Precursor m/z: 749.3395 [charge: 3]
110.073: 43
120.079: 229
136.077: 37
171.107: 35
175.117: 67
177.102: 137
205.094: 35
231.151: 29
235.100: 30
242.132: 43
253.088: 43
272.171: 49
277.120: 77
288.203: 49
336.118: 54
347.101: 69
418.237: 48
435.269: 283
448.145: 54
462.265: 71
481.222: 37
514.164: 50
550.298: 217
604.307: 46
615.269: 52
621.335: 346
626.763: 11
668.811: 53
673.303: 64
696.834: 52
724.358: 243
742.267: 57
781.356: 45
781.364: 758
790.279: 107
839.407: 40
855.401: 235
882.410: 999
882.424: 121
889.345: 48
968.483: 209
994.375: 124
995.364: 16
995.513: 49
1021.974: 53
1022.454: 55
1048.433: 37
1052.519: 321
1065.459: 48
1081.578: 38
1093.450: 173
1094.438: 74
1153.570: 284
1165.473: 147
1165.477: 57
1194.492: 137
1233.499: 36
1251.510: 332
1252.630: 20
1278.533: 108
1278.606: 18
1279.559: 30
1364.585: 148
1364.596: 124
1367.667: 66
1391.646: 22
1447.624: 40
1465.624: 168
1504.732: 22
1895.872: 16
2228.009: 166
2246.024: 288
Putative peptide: GFFEC(+57.02)THDVTGLTC(+57.02)ADFLR - very strong, 99%
Modifications: carbamidomethylation on C5 and carbamidomethylation on C14 | Molecular formula: C98H144N26O31S2 | Calculated mass: 2244.9932 Da | Backbone bonds with an ion: 14 of 18 | Residues whose order the peaks leave open: G1-F2, F3-T6
Interpreted peaks: 175.117 [y1] | 288.203 [y2] | 435.269 [y3] | 550.298 [y4] | 621.335 [y5] | 781.364 [y6] | 882.410 [y7] | 995.513 [y8] | 1052.519 [y9] | 1153.570 [y10] | 1252.630 [y11] | 1367.667 [y12] | 1504.732 [y13] | 205.094 [b2] | 994.375 [b8] | 1093.450 [b9] | 1194.492 [b10] | 1251.510 [b11] | 1364.596 [b12] | 1465.624 [b13] | 604.307 [y5-NH3] | 1233.499 [b11-H2O] | 1447.624 [b13-H2O] | 177.102 [a2] | 277.120 [internal FE] | 347.101 [internal C(+57.02)AD] | 110.073 [immonium H] | 120.079 [immonium F]

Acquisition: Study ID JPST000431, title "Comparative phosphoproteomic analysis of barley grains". Enzyme: trypsin. Mass spectrometer: TripleTOF 5600.